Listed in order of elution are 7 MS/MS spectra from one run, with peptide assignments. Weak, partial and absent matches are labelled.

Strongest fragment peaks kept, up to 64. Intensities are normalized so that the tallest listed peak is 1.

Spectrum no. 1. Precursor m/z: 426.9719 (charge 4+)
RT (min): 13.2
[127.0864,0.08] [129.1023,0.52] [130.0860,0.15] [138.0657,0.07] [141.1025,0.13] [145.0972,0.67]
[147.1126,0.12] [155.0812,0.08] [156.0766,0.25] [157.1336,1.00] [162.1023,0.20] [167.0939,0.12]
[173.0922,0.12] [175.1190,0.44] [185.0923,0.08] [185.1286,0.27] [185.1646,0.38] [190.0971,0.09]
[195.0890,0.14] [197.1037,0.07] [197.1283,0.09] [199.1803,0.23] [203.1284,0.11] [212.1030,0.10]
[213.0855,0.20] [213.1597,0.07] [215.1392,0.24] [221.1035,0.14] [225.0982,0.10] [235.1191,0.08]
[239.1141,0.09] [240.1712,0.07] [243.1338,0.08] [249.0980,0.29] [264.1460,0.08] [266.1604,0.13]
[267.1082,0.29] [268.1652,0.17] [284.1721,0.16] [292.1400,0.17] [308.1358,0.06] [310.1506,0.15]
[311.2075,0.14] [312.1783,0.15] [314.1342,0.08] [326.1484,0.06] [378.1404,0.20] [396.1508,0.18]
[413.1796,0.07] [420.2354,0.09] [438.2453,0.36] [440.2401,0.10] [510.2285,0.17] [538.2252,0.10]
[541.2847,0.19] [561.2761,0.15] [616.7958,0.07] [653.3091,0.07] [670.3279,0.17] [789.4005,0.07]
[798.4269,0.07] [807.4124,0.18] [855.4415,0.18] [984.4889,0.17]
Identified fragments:
175.1190	y1
312.1783	y2
440.2401	y3
541.2847	y4
670.3279	y5
855.4415	y6
984.4889	y7
561.2761	y8(2+)
213.1597	b2
616.7958	y9-18(2+)
185.1646	a2
Rank 1: VLLEEHEK(cam)ETQHR (confidence 60%) / VLLEEHE(cam)KETQHR (confidence 10%) / anything else (confidence 30%)
The doubt is over which residue is modified.

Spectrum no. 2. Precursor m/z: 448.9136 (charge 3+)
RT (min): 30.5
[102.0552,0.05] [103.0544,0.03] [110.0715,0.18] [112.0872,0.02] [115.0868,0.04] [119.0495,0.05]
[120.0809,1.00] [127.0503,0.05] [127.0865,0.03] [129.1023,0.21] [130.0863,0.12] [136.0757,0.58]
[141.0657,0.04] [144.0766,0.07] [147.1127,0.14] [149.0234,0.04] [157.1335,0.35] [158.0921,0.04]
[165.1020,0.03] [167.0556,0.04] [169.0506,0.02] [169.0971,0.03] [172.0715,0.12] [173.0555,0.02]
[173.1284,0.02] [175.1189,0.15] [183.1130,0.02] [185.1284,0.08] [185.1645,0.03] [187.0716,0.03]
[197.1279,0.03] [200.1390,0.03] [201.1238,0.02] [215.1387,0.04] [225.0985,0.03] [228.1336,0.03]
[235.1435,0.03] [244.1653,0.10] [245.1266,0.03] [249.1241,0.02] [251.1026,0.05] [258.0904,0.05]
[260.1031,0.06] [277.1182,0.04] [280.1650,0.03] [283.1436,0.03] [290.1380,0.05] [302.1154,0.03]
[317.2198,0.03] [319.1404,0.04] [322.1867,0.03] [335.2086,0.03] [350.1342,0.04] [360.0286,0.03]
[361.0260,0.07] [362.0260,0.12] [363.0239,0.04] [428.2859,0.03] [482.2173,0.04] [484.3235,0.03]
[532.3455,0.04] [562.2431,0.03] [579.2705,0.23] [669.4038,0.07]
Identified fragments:
147.1127	y1
317.2198	y3
532.3455	y5
669.4038	y6
335.2086	y6(2+)
228.1336	b2
129.1023	y1-18
130.0863	y1-17
428.2859	y4-17
200.1390	a2
350.1342	int(ADY)
110.0715	imm(H)
136.0757	imm(Y)
Rank 1: (cam)-AVADYVHSKGLK (confidence 40%) / anything else (confidence 60%)

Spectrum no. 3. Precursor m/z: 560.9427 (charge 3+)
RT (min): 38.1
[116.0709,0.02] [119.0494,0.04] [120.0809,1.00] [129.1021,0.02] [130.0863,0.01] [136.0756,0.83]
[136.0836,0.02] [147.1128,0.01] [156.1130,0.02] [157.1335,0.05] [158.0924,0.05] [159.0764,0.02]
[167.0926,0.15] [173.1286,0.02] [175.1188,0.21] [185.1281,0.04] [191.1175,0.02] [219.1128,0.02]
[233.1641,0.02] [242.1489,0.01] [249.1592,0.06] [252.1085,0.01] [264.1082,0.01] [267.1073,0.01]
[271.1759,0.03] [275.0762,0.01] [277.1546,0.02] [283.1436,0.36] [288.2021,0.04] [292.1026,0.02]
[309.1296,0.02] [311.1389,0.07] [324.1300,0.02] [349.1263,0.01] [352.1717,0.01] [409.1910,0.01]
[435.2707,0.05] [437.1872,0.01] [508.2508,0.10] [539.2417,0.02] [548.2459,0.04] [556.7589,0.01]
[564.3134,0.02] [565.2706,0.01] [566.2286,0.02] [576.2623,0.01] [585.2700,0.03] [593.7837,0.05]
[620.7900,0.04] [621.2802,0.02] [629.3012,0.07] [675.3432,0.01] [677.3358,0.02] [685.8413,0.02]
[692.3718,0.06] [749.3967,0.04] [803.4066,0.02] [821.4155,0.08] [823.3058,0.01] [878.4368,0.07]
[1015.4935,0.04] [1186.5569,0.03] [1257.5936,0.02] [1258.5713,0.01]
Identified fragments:
175.1188	y1
288.2021	y2
435.2707	y3
564.3134	y4
692.3718	y5
821.4155	y6
1015.4935	y7
508.2508	y7(2+)
565.2706	y8(2+)
1186.5569	y9
593.7837	y9(2+)
1257.5936	y10
629.3012	y10(2+)
685.8413	y11(2+)
311.1389	b2
158.0924	y1-17
271.1759	y2-17
675.3432	y5-17
803.4066	y6-18
556.7589	y8-17(2+)
585.2700	y9-17(2+)
620.7900	y10-17(2+)
677.3358	y11-17(2+)
283.1436	a2
157.1335	int(LA-28)
185.1281	int(LA)
242.1489	int(LAG)
249.1592	int(YL-28)
277.1546	int(YL)
309.1296	int(NH(cam))
324.1300	int(H(cam)E)
437.1872	int(AGNH(cam))
566.2286	int(NH(cam)EQ)
120.0809	imm(F)
136.0756	imm(Y)
Rank 1: FYLAGNH(cam)EQEFLR (confidence 70%) / anything else (confidence 30%)

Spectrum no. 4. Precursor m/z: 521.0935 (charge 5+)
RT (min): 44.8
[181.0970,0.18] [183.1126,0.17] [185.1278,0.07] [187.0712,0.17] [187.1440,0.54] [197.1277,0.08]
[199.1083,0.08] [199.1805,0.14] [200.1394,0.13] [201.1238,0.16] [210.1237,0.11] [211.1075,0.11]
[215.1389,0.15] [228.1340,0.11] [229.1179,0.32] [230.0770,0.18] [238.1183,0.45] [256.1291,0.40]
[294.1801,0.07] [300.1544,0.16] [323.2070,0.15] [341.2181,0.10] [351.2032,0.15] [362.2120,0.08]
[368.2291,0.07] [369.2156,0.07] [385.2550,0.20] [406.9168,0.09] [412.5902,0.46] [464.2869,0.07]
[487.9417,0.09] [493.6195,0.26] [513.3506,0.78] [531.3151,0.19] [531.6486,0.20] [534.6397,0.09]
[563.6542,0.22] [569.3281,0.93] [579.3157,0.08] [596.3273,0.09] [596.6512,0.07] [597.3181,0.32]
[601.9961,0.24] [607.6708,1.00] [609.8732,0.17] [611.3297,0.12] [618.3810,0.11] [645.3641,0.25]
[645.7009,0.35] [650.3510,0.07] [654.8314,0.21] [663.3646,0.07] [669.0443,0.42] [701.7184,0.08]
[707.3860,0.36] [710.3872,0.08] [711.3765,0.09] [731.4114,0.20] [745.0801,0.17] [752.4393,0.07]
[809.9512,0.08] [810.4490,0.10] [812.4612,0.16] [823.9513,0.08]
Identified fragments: none made
Rank 1: unknown

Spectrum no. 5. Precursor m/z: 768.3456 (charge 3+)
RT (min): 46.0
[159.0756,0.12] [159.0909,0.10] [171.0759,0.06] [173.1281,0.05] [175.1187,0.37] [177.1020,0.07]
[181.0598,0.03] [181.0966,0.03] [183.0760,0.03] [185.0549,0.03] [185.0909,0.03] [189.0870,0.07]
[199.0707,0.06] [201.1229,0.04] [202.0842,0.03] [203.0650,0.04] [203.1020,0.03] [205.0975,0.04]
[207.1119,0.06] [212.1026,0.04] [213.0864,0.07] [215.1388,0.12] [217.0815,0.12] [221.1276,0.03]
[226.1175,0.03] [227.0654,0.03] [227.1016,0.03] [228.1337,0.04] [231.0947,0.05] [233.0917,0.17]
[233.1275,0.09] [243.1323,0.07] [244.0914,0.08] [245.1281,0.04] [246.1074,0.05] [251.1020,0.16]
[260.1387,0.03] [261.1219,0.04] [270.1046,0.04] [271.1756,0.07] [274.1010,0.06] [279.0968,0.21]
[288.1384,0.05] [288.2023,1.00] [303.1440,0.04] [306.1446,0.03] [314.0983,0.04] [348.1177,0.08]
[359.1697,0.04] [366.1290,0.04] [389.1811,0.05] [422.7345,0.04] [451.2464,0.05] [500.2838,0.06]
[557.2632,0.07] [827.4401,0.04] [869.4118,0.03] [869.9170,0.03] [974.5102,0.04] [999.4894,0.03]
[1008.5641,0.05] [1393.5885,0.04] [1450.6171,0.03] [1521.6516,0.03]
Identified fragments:
175.1187	y1
288.2023	y2
500.2838	y4
422.7345	y7(2+)
869.4118	y14(2+)
279.0968	b2
366.1290	b3
271.1756	y2-17
827.4401	y7-17
999.4894	y8-17
348.1177	b3-18
251.1020	a2
171.0759	int(ST-18)
177.1020	int(GF-28)
185.0549	int(DS-18)
185.0909	int(PD-28)
189.0870	int(ST)
199.0707	int(SE-18)
203.0650	int(DS)
205.0975	int(GF)
213.0864	int(PD)
217.0815	int(SE)
306.1446	int(GFT)
159.0909	imm(W)
869.9170	y14(2+) iso1
Rank 1: YDSEAGFTETWD(cam)STRPDLR (confidence 30%) / YDSEAGFTE(cam)TWDSTRPDLR (confidence 5%) / anything else (confidence 65%)
The doubt is over which residue is modified.

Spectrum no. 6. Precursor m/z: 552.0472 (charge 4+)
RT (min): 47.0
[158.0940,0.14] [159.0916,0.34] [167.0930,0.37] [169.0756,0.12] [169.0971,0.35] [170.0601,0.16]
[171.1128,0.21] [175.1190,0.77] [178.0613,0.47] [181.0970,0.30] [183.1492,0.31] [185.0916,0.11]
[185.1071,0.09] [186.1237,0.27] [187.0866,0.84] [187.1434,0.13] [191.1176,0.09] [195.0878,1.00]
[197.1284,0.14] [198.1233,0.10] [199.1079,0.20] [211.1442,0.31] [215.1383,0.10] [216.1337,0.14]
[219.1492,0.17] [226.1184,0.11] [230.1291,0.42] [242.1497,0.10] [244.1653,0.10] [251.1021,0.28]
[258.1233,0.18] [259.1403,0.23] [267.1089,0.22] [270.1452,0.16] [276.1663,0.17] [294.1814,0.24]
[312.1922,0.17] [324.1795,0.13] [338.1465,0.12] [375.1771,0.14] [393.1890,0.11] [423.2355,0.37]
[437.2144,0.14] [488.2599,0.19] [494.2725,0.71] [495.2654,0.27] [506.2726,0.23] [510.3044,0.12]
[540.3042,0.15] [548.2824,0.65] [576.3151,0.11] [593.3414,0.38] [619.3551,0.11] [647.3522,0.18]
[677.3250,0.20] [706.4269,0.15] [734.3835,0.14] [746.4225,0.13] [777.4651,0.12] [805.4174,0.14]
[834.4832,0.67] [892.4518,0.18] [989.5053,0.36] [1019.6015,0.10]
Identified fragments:
175.1190	y1
276.1663	y2
423.2355	y3
494.2725	y4
593.3414	y5
706.4269	y6
777.4651	y7
834.4832	y8
1019.6015	y9
510.3044	y9(2+)
195.0878	b2
393.1890	b4
506.2726	b5
619.3551	b6
734.3835	b7
158.0940	y1-17
259.1403	y2-17
576.3151	y5-17
375.1771	b4-18
488.2599	b5-18
167.0930	a2
242.1497	int(GAI)
294.1814	int(PTL-18)
312.1922	int(PTL)
540.3042	int(PTLID)
Rank 1: GHPTLIDYTSTK(cam)GAIVAFTR (confidence 90%)

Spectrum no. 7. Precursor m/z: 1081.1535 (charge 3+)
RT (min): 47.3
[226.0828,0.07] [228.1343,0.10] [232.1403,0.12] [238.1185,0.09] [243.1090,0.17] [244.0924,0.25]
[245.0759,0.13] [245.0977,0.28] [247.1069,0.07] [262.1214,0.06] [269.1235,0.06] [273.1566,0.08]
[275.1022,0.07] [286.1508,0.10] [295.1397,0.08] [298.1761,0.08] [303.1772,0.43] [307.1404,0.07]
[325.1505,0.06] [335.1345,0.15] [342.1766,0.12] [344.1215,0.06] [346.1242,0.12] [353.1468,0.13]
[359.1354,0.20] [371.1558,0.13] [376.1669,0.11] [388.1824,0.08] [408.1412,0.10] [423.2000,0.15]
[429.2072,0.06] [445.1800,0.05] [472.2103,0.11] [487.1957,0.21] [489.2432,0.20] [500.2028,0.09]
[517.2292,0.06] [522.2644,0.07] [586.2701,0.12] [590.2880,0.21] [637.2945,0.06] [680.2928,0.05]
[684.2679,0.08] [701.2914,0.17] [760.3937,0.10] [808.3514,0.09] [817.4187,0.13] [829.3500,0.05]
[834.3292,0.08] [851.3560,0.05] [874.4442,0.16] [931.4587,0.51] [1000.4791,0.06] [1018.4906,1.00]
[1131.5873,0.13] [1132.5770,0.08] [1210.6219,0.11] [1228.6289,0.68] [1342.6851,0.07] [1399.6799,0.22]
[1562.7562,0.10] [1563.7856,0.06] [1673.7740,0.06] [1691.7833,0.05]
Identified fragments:
232.1403	y2
303.1772	y3
489.2432	y5
590.2880	y6
760.3937	y8
817.4187	y9
874.4442	y10
931.4587	y11
1018.4906	y12
1131.5873	y13
1228.6289	y14
1342.6851	y15
1399.6799	y16
1562.7562	y17
273.1566	b2
388.1824	b3
517.2292	b4
680.2928	b5
851.3560	b7
286.1508	y3-17
472.2103	y5-17
429.2072	y10-17(2+)
1000.4791	y12-18
1210.6219	y14-18
1673.7740	y18-17
371.1558	b3-17
500.2028	b4-17
834.3292	b7-17
228.1343	int(QV)
243.1090	int(NQ)
244.0924	int(DQ)
245.0759	int(DE)
245.0977	int(PM(ox))
269.1235	int(GNP)
298.1761	int(PIS)
335.1345	int(YGN)
342.1766	int(NQV)
346.1242	int(TDE)
408.1412	int(DEY)
487.1957	int(PM(ox)NQ)
586.2701	int(PM(ox)NQV)
701.2914	int(PM(ox)NQVD)
Rank 1: (carb)-KTDEYGNPM(ox)NQVDQYGNPISGGGGLTGEAGR (confidence 50%) / K(carb)TDEYGNPM(ox)NQVDQYGNPISGGGGLTGEAGR (confidence 35%)
The doubt is over which residue is modified.

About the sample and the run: The protein sample was treated with trypsin for digestion. Precursors were fragmented using HCD.